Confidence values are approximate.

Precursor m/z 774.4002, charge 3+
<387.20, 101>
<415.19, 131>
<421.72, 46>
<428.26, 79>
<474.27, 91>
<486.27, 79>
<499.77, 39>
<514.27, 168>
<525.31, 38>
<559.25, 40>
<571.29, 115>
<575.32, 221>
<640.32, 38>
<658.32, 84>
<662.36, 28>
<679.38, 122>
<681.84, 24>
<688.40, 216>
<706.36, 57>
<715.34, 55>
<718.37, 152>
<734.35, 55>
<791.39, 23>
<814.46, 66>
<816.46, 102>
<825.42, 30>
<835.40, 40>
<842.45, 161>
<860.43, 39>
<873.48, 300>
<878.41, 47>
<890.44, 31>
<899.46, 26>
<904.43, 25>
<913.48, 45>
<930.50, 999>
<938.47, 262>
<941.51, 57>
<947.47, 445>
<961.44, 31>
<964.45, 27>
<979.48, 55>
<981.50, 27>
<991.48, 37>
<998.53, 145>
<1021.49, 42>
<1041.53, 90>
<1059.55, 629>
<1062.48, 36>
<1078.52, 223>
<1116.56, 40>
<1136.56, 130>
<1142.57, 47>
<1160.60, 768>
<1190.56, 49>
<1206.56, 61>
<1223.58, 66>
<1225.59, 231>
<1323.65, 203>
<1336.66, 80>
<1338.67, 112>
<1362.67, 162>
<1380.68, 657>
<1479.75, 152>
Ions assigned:
474.27,y4
575.32,y5
688.40,y6
816.46,y7
873.48,y8
930.50,y9
1059.55,y10
1160.60,y11
1323.65,y12
1380.68,y13
1479.75,y14
947.47,y18 2+
525.31,b5
679.38,b7
842.45,b8
941.51,b9
998.53,b10
913.48,y9-NH3
1041.53,y10-H2O
1142.57,y11-H2O
1362.67,y13-H2O
681.84,y13-H2O 2+
890.44,y17-NH3 2+
938.47,y18-H2O 2+
514.27,internal PPGYV
571.29,internal PPGYVG
Top hit: [+57.0215]-LIGSPPGYVGYTEGGQLTEAVR (0.45)

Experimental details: Source organism: Arabidopsis thaliana. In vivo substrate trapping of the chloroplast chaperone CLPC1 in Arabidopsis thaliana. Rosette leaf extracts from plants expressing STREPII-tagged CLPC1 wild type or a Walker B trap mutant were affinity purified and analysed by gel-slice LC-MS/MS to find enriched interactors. Sample conditions: material: rosette leaf, StrepTactin affinity eluate. Protein digestion was performed with trypsin. The mass spectrometer used for acquisition was Q Exactive.